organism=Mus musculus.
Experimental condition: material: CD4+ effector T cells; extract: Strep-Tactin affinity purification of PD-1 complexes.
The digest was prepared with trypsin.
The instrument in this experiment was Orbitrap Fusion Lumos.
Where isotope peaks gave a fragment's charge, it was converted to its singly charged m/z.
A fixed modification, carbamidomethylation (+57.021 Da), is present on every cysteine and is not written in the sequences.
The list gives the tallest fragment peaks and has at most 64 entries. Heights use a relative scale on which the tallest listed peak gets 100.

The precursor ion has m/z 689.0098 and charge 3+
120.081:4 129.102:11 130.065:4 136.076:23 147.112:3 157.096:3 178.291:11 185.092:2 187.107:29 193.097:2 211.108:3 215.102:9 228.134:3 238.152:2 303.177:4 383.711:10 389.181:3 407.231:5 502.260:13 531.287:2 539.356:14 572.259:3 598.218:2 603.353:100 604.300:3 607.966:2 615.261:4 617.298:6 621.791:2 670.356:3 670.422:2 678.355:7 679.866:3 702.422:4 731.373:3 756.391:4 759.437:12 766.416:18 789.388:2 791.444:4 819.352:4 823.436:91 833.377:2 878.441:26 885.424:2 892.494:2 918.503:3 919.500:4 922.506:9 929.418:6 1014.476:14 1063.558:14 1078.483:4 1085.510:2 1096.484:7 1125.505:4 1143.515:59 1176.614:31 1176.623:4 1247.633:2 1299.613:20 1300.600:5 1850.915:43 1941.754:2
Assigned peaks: 129.102 [y1-H2O], 136.076 [Y immonium], 147.112 [y1], 157.096 [internal-VG], 187.107 [a2], 215.102 [b2], 383.711 [y6(2+)], 407.231 [y3], 539.356 [y5-CH4SO], 572.259 [b11(2+)], 603.353 [y5], 615.261 [b6], 621.791 [b12(2+)], 702.422 [y6-CH4SO], 759.437 [y7-CH4SO], 766.416 [y6], 823.436 [y7], 885.424 [b9], 922.506 [y8], 1014.476 [b10], 1125.505 [b11-H2O], 1143.515 [b11], 1299.613 [b13], 1850.915 [y17]
Proposed sequence: DVDDGLKAAEEVGYPVM[+15.9949]IK
Confidence: near certain, 99%
Calculated monoisotopic mass: 2064.0085 Da; Cleavages seen: 10 of 18; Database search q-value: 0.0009